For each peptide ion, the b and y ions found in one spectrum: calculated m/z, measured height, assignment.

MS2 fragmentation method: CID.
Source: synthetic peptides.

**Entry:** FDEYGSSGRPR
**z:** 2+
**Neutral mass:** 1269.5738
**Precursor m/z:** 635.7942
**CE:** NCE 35
"peak_mz","Abund [%]","Annotation"
"263.103","4","b2"
"272.172","8","y2"
"330.183","2","y6(2+)"
"358.694","2","y7(2+)"
"392.145","5","b3"
"428.273","1","y3"
"440.225","28","y8(2+)"
"485.294","2","y4"
"500.212","1","b9(2+)"
"504.746","100","y9(2+)"
"555.209","4","b4"
"562.260","3","y10(2+)"
"572.326","4","y5"
"659.358","1","y6"
"699.262","10","b6"
"716.380","5","y7"
"786.294","1","b7"
"843.316","1","b8"
"879.443","2","y8"
"999.417","8","b9"
"1008.486","1","y9"
"1096.469","2","b10"
"1123.513","3","y10"

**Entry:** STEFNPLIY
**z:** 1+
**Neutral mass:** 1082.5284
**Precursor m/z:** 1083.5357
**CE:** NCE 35
"peak_mz","Abund [%]","Annotation"
"318.130","1","b3"
"408.249","1","y3"
"465.198","1","b4"
"505.302","16","y4"
"579.241","3","b5"
"619.345","2","y5"
"676.294","1","b6"
"766.413","1","y6"
"789.378","8","b7"
"895.456","1","y7"
"902.462","100","b8"
"996.504","1","y8"

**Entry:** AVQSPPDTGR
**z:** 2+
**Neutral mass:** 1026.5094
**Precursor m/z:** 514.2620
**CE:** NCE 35
"peak_mz","Abund [%]","Annotation"
"171.113","10","b2"
"175.119","1","y1"
"232.140","2","y2"
"299.171","33","b3"
"321.664","10","y6(2+)"
"333.188","7","y3"
"365.180","1","y7(2+)"
"386.203","52","b4"
"429.209","88","y8(2+)"
"448.215","2","y4"
"478.743","2","y9(2+)"
"483.256","8","b5"
"545.268","7","y5"
"580.309","1","b6"
"642.321","100","y6"
"695.336","3","b7"
"729.353","87","y7"
"796.384","1","b8"
"853.405","1","b9"
"857.411","12","y8"

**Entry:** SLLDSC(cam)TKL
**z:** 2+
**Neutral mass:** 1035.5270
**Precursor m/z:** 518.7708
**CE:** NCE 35
"peak_mz","Abund [%]","Annotation"
"201.123","39","b2"
"260.197","7","y2"
"261.141","2","y4(2+)"
"314.207","19","b3"
"361.245","4","y3"
"362.171","1","y6(2+)"
"418.713","29","y7(2+)"
"429.234","15","b4"
"453.223","86","b8(2+)"
"475.255","4","y8(2+)"
"521.275","1","y4"
"608.307","17","y5"
"676.297","4","b6"
"723.334","57","y6"
"777.345","24","b7"
"836.418","100","y7"
"905.440","49","b8"
"949.502","1","y8"

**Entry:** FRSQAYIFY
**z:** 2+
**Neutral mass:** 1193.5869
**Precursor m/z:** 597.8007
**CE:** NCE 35
"peak_mz","Abund [%]","Annotation"
"182.081","7","y1"
"295.656","1","b5(2+)"
"304.177","2","b2"
"329.150","59","y2"
"377.188","1","b6(2+)"
"391.209","1","b3"
"433.730","11","b7(2+)"
"442.234","11","y3"
"507.264","74","b8(2+)"
"519.267","3","b4"
"524.267","1","y8(2+)"
"590.305","3","b5"
"605.297","3","y4"
"676.334","1","y5"
"753.368","22","b6"
"804.393","1","y6"
"866.452","100","b7"
"891.425","2","y7"
"1013.520","35","b8"
"1047.526","1","y8"

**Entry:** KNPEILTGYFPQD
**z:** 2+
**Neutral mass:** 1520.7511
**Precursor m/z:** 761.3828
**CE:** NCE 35
"peak_mz","Abund [%]","Annotation"
"243.145","1","b2"
"262.103","2","y2"
"340.198","1","b3"
"359.156","58","y3"
"427.243","1","b8(2+)"
"469.241","3","b4"
"506.225","28","y4"
"508.774","1","b9(2+)"
"582.308","19","b10(2+)"
"582.325","19","b5"
"630.835","2","b11(2+)"
"669.288","2","y5"
"694.864","13","b12(2+)"
"695.409","25","b6"
"726.309","11","y6"
"796.456","18","b7"
"827.357","19","y7"
"853.478","3","b8"
"940.441","27","y8"
"1016.541","36","b9"
"1053.525","4","y9"
"1163.609","100","b10"
"1182.568","1","y10"
"1260.662","2","b11"
"1279.620","8","y11"
"1388.721","1","b12"
"1393.663","1","y12"

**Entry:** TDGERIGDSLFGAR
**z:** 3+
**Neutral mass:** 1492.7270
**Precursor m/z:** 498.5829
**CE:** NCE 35
"peak_mz","Abund [%]","Annotation"
"175.119","1","y1"
"217.082","14","b2"
"225.627","6","y4(2+)"
"246.156","1","y2"
"274.103","1","b3"
"280.127","1","b5(2+)"
"282.169","2","y5(2+)"
"303.178","25","y3"
"325.685","1","y6(2+)"
"336.669","1","b6(2+)"
"365.180","1","b7(2+)"
"383.198","1","y7(2+)"
"403.146","2","b4"
"411.709","1","y8(2+)"
"422.693","5","b8(2+)"
"450.246","73","y4"
"466.209","9","b9(2+)"
"468.251","2","y9(2+)"
"522.751","19","b10(2+)"
"546.301","5","y10(2+)"
"559.247","2","b5"
"563.330","7","y5"
"596.286","7","b11(2+)"
"610.823","5","y11(2+)"
"624.796","1","b12(2+)"
"639.333","100","y12(2+)"
"650.362","6","y6"
"660.315","1","b13(2+)"
"672.331","2","b6"
"696.847","11","y13(2+)"
"729.353","1","b7"
"765.389","2","y7"
"822.410","2","y8"
"844.380","3","b8"
"931.412","4","b9"
"935.495","1","y9"
"1044.496","4","b10"
"1091.596","1","y10"

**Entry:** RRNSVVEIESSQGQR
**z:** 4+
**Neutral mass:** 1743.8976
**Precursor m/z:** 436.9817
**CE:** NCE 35
"peak_mz","Abund [%]","Annotation"
"143.089","1","b3(3+)"
"152.092","1","y2(2+)"
"157.108","1","b2(2+)"
"172.100","1","b4(3+)"
"175.119","5","y1"
"180.603","2","y3(2+)"
"205.122","1","b5(3+)"
"214.130","1","b3(2+)"
"238.145","1","b6(3+)"
"244.632","14","y4(2+)"
"257.646","1","b4(2+)"
"288.148","12","y5(2+)"
"303.178","9","y2"
"307.180","1","b5(2+)"
"318.854","1","b8(3+)"
"331.664","33","y6(2+)"
"356.714","2","b6(2+)"
"360.199","100","y3"
"361.868","37","b9(3+)"
"390.879","19","b10(3+)"
"396.186","3","y7(2+)"
"421.236","17","b7(2+)"
"427.252","2","b3"
"462.576","19","b12(3+)"
"477.778","51","b8(2+)"
"481.583","15","b13(3+)"
"488.258","45","y4"
"517.249","1","y9(2+)"
"524.269","4","b14(3+)"
"542.299","85","b9(2+)"
"575.290","12","y5"
"585.815","43","b10(2+)"
"613.353","1","b5"
"629.331","29","b11(2+)"
"662.322","18","y6"
"693.360","4","b12(2+)"
"721.871","1","b13(2+)"
"791.364","1","y7"